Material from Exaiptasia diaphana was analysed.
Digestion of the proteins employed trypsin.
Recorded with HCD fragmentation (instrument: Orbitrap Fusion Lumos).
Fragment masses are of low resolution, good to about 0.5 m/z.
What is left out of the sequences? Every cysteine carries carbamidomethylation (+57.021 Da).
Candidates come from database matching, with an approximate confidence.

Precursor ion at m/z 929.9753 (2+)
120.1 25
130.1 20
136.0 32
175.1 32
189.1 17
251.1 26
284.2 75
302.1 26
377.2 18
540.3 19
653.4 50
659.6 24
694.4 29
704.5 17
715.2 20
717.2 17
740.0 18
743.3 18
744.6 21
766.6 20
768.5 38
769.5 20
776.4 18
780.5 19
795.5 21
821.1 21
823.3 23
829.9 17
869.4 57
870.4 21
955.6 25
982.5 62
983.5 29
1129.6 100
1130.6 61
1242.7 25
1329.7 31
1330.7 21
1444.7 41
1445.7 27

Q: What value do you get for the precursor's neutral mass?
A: Subtract 1.00728 from the m/z and multiply the result by 2: 1857.936 Da.

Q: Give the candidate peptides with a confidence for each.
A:
1) STLIDSLFLTDLYSDR (0.99)

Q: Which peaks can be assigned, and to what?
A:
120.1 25 imm. F
130.1 20 unassigned
136.0 32 imm. Y
175.1 32 y1
189.1 17 b2
251.1 26 unassigned
284.2 75 b3-H2O
302.1 26 b3
377.2 18 y3
540.3 19 y4
653.4 50 y5
659.6 24 unassigned
694.4 29 unassigned
704.5 17 unassigned
715.2 20 unassigned
717.2 17 unassigned
740.0 18 unassigned
743.3 18 unassigned
744.6 21 unassigned
766.6 20 unassigned
768.5 38 y6
769.5 20 y6 13C
776.4 18 unassigned
780.5 19 unassigned
795.5 21 unassigned
821.1 21 unassigned
823.3 23 unassigned
829.9 17 unassigned
869.4 57 y7
870.4 21 y7 13C
955.6 25 unassigned
982.5 62 y8
983.5 29 y8 13C
1129.6 100 y9
1130.6 61 y9 13C
1242.7 25 y10
1329.7 31 y11
1330.7 21 y11 13C
1444.7 41 y12
1445.7 27 y12 13C